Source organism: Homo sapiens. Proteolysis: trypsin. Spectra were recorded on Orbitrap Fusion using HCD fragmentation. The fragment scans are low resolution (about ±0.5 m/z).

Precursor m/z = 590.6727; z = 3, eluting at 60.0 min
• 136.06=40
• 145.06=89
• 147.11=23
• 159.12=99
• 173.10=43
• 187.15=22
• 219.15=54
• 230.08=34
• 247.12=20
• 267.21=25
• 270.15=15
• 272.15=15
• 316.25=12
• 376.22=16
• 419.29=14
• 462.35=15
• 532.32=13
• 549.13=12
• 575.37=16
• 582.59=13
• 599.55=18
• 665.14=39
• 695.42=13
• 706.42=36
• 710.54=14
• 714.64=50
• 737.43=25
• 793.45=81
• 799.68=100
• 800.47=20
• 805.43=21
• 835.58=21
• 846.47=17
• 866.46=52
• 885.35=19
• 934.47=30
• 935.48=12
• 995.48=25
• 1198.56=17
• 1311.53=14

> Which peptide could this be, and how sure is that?
TAGLVMTHLILKDMVK (prob. 0.99)

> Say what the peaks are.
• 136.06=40 [?]
• 145.06=89 [a2]
• 147.11=23 [y1]
• 159.12=99 [?]
• 173.10=43 [b2]
• 187.15=22 [?]
• 219.15=54 [?]
• 230.08=34 [b3]
• 247.12=20 [?]
• 267.21=25 [?]
• 270.15=15 [?]
• 272.15=15 [?]
• 316.25=12 [?]
• 376.22=16 [?]
• 419.29=14 [?]
• 462.35=15 [?]
• 532.32=13 [?]
• 549.13=12 [y9(2+)]
• 575.37=16 [?]
• 582.59=13 [?]
• 599.55=18 [y10(2+)]
• 665.14=39 [y11(2+)]
• 695.42=13 [?]
• 706.42=36 [?]
• 710.54=14 [?]
• 714.64=50 [y12(2+)]
• 737.43=25 [?]
• 793.45=81 [?]
• 799.68=100 [y14(2+)]
• 800.47=20 [?]
• 805.43=21 [?]
• 835.58=21 [?]
• 846.47=17 [y7]
• 866.46=52 [?]
• 885.35=19 [?]
• 934.47=30 [?]
• 935.48=12 [?]
• 995.48=25 [?]
• 1198.56=17 [?]
• 1311.53=14 [?]

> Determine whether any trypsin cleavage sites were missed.
Yes, 1; the enzyme did not cut after K12.

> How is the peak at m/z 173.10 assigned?
The peak at m/z 173.10 is the ion b2, which here means the first 2 residues (TA), charge 1+.

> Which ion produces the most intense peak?
It is y14(2+) at m/z 799.68: the last 14 residues (GLVMTHLILKDMVK), charge 2+.